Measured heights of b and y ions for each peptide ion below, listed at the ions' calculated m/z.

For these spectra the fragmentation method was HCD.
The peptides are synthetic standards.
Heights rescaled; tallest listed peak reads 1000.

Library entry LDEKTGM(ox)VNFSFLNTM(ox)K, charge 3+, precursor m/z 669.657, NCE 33
  147.113|186 <y1>
  229.118|757 <b2>
  294.148|335 <y2>
  358.161|147 <b3>
  385.199|44 <y6++>
  395.196|399 <y3>
  396.184|224 <b7++>
  445.718|88 <b8++>
  486.256|117 <b4>
  502.740|163 <b9++>
  509.239|648 <y4>
  576.274|195 <b10++>
  587.304|102 <b5>
  622.323|722 <y5>
  644.325|136 <b6>
  769.391|762 <y6>
  791.360|574 <b7>
  825.405|32 <y14++>
  856.423|1000 <y7>
  857.411|366 <b15++>
  889.926|88 <y15++>
  890.429|410 <b8>
  947.440|137 <y16++>
  1003.492|455 <y8>
  1004.472|473 <b9>
  1117.535|129 <y9>

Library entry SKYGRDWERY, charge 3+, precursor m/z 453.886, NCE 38
  182.081|58 <y1>
  216.134|36 <b2>
  338.182|76 <y2>
  379.198|12 <b3>
  462.720|9 <y6++>
  467.225|41 <y3>
  491.230|1000 <y7++>
  572.762|727 <y8++>
  636.810|50 <y9++>
  653.304|121 <y4>
  768.331|78 <y5>
  981.454|4 <y7>

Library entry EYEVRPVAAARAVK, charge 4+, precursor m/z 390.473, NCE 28
  147.113|234 <y1>
  246.181|18 <y2>
  272.682|14 <y5++>
  293.113|32 <b2>
  294.855|72 <y9+++>
  308.200|79 <y6++>
  317.218|12 <y3>
  343.719|175 <y7++>
  346.889|642 <y10+++>
  379.912|902 <y11+++>
  393.253|45 <y8++>
  422.926|1000 <y12+++>
  441.780|189 <y9++>
  473.319|21 <y4>
  477.281|99 <y13+++>
  519.830|43 <y10++>
  544.357|116 <y5>
  569.364|93 <y11++>
  615.394|150 <y6>
  633.886|57 <y12++>
  686.431|170 <y7>
  785.499|25 <y8>
  882.552|7 <y9>

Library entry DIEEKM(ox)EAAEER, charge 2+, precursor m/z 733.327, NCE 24
  175.119|250 <y1>
  229.118|279 <b2>
  304.162|529 <y2>
  358.161|231 <b3>
  433.204|197 <y3>
  487.203|227 <b4>
  490.229|198 <y8++>
  504.241|144 <y4>
  554.751|592 <y9++>
  575.278|280 <y5>
  619.272|970 <y10++>
  675.814|1000 <y11++>
  704.321|322 <y6>
  762.334|114 <b6>
  851.356|656 <y7>
  891.376|188 <b7>
  962.414|117 <b8>
  979.451|160 <y8>
  1033.451|120 <b9>
  1108.494|221 <y9>
  1162.493|249 <b10>
  1237.536|247 <y10>

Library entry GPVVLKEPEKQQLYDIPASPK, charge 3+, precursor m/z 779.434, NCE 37
  147.113|256 <y1>
  155.081|584 <b2>
  244.166|1000 <y2>
  254.150|643 <b3>
  331.198|227 <y3>
  353.218|230 <b4>
  402.235|31 <y4>
  466.302|102 <b5>
  499.287|558 <y5>
  603.348|35 <b11++>
  612.372|175 <y6>
  723.440|120 <b7>
  727.398|77 <y7>
  807.430|49 <y14++>
  862.965|55 <b15++>
  890.462|136 <y8>
  1003.546|111 <y9>
  1131.604|54 <y10>

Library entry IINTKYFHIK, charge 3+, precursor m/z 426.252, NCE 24
  147.113|133 <y1>
  227.175|102 <b2>
  260.197|63 <y2>
  285.684|6 <b5++>
  341.218|8 <b3>
  354.197|18 <y5++>
  397.256|42 <y3>
  418.245|40 <y6++>
  442.266|6 <b4>
  468.769|103 <y7++>
  509.279|40 <b8++>
  525.790|960 <y8++>
  544.324|61 <y4>
  570.361|4 <b5>
  582.332|1000 <y9++>
  707.388|170 <y5>
  835.482|75 <y6>
  880.493|6 <b7>
  936.530|51 <y7>
  1017.552|23 <b8>
  1050.573|12 <y8>

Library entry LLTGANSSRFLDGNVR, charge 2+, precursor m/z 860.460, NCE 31
  175.119|241 <y1>
  227.175|112 <b2>
  274.187|40 <y2>
  328.223|24 <b3>
  445.252|1000 <y4>
  488.770|14 <y8++>
  532.286|20 <y9++>
  560.279|61 <y5>
  575.802|16 <y10++>
  668.342|17 <y12++>
  673.363|49 <y6>
  696.853|28 <y13++>
  747.376|40 <y14++>
  773.405|13 <b15++>
  803.918|23 <y15++>
  820.431|104 <y7>
  900.490|36 <b9>
  1047.558|42 <b10>
  1160.642|21 <b11>
  1275.669|604 <b12>
  1332.691|26 <b13>
  1446.734|39 <b14>
  1545.802|52 <b15>